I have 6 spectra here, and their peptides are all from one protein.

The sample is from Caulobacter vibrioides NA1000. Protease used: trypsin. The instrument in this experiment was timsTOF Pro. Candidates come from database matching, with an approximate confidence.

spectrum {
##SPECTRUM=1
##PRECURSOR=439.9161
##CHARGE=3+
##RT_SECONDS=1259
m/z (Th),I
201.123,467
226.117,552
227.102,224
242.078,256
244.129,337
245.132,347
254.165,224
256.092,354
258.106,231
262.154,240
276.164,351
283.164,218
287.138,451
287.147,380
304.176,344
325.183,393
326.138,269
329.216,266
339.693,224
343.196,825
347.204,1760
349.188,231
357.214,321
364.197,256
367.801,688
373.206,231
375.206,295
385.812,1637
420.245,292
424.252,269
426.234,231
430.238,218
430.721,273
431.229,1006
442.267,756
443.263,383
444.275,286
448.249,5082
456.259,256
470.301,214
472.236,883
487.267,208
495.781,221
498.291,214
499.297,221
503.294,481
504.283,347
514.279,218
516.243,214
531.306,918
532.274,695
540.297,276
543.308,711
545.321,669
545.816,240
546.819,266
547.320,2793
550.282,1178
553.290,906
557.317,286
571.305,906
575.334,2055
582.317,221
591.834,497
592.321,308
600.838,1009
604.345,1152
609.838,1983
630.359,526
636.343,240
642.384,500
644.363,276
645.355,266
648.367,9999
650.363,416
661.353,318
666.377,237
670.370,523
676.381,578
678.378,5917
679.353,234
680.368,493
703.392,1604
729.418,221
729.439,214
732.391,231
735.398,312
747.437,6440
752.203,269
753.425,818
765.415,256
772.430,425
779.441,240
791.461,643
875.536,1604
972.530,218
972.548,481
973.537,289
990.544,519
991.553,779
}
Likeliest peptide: VEVDKVTVTATR (99%)
Interpreted peaks: y2 276.164, y3 347.204, y4 448.249, y5 547.320, y6 648.367, y7 747.437, y8 875.536, y9 990.544, y9^2 495.781, y10^2 545.321, y11^2 609.838, b5 571.305, b6 670.370, y4-H2O 430.238, y4-NH3 431.229, y6-H2O 630.359, y7-H2O 729.418, y9-H2O 972.548, y9-NH3 973.537, y9-NH3^2 487.267, y11-H2O^2 600.838, b5-H2O 553.290, b7-H2O 753.425, a2 201.123, a6 642.384, internal-DK 244.129, internal-KVT 329.216, internal-VDK 343.196, internal-TVTA 373.206, internal-VDKV 442.267, internal-EVDK 472.236

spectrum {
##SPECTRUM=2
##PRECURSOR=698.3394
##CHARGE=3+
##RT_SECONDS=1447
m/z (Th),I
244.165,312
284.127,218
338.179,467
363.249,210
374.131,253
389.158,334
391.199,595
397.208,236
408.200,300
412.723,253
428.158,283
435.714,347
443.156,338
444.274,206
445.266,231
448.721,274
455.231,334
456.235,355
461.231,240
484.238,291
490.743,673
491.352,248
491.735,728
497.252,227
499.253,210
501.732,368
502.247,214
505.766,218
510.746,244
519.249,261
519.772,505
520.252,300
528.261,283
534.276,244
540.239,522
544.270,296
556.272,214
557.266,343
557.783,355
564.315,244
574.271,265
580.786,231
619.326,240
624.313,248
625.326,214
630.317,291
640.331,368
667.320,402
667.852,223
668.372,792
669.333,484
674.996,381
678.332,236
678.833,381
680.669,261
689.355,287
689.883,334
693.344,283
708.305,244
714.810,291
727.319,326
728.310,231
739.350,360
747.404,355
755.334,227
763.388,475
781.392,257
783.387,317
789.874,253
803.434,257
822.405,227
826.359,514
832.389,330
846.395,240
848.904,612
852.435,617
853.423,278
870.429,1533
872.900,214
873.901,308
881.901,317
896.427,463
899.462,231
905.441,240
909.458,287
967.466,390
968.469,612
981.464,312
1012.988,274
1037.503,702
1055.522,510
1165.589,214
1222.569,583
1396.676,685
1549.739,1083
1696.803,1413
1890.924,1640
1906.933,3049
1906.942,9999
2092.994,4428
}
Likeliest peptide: ADPLFH[Carbamidomethyl]ASAAGQSDSHLSPK (90%)
Interpreted peaks: y2 244.165, y4 444.274, y6 668.372, y7 783.387, y8 870.429, y8^2 435.714, y10 1055.522, y10^2 528.261, y14^2 678.332, y15 1549.739, y16 1696.803, y16^2 848.904, y17^2 905.441, y18 1906.942, b3 284.127, b4 397.208, b5 544.270, b8 896.427, b8^2 448.721, b9 967.466, b9^2 484.238, b17^2 881.901, y5-NH3 564.315, y8-H2O 852.435, y9-NH3 981.464, y9-H2O^2 490.743, y10-H2O 1037.503, y10-H2O^2 519.249, y14-H2O^2 669.333, b10-H2O^2 510.746, b17-H2O^2 872.900, p 2092.994, y14^2 iso1 678.833

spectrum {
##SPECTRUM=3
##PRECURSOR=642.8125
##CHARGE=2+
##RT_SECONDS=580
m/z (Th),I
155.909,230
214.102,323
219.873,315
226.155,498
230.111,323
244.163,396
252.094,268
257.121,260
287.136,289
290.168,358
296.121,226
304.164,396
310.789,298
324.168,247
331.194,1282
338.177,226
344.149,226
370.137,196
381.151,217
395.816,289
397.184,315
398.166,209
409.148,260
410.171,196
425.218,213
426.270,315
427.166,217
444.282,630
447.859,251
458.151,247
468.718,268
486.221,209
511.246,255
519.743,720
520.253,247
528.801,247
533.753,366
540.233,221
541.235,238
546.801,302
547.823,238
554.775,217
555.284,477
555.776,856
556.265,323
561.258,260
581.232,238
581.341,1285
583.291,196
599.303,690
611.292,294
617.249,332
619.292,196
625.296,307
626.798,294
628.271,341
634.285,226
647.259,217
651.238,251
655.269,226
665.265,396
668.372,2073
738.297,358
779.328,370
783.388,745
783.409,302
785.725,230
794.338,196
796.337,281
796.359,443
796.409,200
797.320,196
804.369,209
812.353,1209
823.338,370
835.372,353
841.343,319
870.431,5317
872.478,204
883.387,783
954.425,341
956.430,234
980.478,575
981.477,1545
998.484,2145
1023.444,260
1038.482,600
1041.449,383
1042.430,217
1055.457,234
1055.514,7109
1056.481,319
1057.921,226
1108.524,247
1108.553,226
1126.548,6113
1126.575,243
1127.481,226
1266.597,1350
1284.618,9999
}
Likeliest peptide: SAAGQSDSHLSPK (99%)
Interpreted peaks: y2 244.163, y3 331.194, y4 444.282, y5 581.341, y6 668.372, y7 783.409, y8 870.431, y9 998.484, y10 1055.514, y11 1126.548, y12^2 599.303, b3 230.111, b4 287.136, b7 617.249, b9 841.343, b10 954.425, b11 1041.449, y2-H2O 226.155, y4-H2O 426.270, y9-H2O 980.478, y9-NH3 981.477, y10-NH3 1038.482, y10-NH3^2 519.743, y11-H2O 1108.524, y11-H2O^2 554.775, b5-H2O 397.184, b5-NH3 398.166, b9-H2O 823.338, b10-H2O^2 468.718, b11-H2O 1023.444, b12-NH3^2 561.258, p 1284.618

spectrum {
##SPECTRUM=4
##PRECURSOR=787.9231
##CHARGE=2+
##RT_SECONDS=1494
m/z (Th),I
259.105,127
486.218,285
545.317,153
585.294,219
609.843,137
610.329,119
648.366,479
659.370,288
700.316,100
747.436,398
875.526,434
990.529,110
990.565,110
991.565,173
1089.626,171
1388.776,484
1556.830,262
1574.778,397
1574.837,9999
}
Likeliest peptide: ADAVEVDKVTVTATR (99%)
Interpreted peaks: y6 648.366, y7 747.436, y8 875.526, y9 990.565, y10 1089.626, y10^2 545.317, y11^2 609.843, y12^2 659.370, y13 1388.776, b5 486.218, b6 585.294, b7 700.316, p 1574.837

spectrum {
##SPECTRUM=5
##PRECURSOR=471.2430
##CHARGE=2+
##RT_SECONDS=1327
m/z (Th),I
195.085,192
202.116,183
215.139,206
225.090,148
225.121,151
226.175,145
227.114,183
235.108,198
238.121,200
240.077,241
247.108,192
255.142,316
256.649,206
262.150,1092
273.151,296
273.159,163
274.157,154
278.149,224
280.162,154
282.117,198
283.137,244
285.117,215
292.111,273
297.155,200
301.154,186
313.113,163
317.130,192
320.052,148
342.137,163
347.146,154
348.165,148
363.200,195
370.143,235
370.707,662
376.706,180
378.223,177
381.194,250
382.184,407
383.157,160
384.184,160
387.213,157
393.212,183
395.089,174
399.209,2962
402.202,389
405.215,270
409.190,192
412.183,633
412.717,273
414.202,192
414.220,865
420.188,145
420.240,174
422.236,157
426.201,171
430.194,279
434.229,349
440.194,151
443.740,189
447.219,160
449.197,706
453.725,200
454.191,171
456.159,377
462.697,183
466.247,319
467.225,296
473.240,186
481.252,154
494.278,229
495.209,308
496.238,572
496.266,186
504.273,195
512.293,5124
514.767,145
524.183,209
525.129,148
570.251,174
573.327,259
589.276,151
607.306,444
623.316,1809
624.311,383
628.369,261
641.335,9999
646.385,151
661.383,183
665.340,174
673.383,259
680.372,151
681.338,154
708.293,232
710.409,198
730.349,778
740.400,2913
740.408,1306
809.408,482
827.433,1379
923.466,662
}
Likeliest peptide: GGSVELHSR (99%)
Interpreted peaks: y2 262.150, y3 399.209, y4 512.293, y4^2 256.649, y5 641.335, y6 740.408, y6^2 370.707, y7 827.433, y7^2 414.220, b4 301.154, b5 430.194, b8^2 384.184, y3-H2O 381.194, y3-NH3 382.184, y4-H2O 494.278, y5-H2O 623.316, y5-NH3 624.311, y7-H2O^2 405.215, b4-H2O 283.137, b5-H2O 412.183, internal-ELHS 467.225

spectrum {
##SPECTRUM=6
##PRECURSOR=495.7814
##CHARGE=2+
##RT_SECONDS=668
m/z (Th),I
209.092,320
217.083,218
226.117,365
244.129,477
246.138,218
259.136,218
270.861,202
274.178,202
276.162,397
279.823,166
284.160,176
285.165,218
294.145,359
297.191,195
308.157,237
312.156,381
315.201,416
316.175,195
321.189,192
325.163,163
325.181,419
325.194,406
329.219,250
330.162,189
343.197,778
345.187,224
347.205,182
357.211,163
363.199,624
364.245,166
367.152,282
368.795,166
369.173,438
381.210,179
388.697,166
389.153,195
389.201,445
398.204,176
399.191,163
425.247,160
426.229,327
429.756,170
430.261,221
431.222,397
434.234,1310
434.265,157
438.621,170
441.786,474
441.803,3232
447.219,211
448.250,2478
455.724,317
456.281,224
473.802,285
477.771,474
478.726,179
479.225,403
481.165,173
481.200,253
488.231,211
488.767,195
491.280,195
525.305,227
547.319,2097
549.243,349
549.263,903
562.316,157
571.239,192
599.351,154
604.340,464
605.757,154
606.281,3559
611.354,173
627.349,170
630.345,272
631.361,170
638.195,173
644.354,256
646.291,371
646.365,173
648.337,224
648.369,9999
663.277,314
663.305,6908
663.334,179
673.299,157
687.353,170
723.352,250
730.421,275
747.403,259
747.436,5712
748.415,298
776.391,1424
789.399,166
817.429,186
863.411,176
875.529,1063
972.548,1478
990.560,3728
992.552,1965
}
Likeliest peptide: DKVTVTATR (99%)
Interpreted peaks: y2 276.162, y3 347.205, y4 448.250, y5 547.319, y6 648.369, y7 747.436, y8 875.529, b2 244.129, b3 343.197, b6 644.354, y2-NH3 259.136, y4-NH3 431.222, y6-NH3^2 316.175, y8-NH3^2 429.756, b2-H2O 226.117, b4-H2O 426.229, b5-H2O 525.305, a3 315.201, p 990.560, internal-KVT 329.219

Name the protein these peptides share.
TonB-dependent outer membrane channel HutA (hutA, A0A0H3CA06).

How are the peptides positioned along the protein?
ADAVEVDKVTVTATR (31-45), VEVDKVTVTATR (34-45), DKVTVTATR (37-45), GGSVELHSR (366-374), ADPLFHASAAGQSDSHLSPK (453-472), SAAGQSDSHLSPK (460-472).

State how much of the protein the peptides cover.
They cover 44 of 733 residues (6%).